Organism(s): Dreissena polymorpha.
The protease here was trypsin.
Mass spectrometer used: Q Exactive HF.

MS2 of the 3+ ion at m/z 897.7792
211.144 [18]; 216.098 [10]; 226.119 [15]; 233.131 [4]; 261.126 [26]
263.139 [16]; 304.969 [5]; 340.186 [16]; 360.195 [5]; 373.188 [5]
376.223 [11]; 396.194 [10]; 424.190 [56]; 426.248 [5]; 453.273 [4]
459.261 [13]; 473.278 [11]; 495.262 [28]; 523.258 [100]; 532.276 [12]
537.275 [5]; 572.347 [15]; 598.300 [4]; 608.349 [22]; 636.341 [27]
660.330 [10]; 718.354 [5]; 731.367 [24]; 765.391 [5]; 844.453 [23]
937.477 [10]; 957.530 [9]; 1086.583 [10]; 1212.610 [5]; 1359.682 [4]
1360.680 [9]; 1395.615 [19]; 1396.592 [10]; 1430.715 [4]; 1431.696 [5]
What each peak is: 532.28 (y5), 660.33 (y6), 731.37 (y7), 844.45 (y8), 957.53 (y9), 1086.58 (y10), 765.39 (b6), 1395.62 (b12), 226.12 (b2-NH3), 373.19 (b3-NH3), 340.19 (int PLE), 453.27 (int PLEI), 523.26 (int FDLF)
Interpretation: NKFDLFGDEDVDPLEIIAQAENAK
ID confidence: 90%
Modified residues: none
Chemical formula: C119H183N29O42
Calculated mass: 2690.3075 Da
Mass error: +3.1 ppm
Cleavages seen: 8 of 23
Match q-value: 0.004
Order not fixed by the main ion series: N1-F6, G7-D12, P13-L14, A20-K24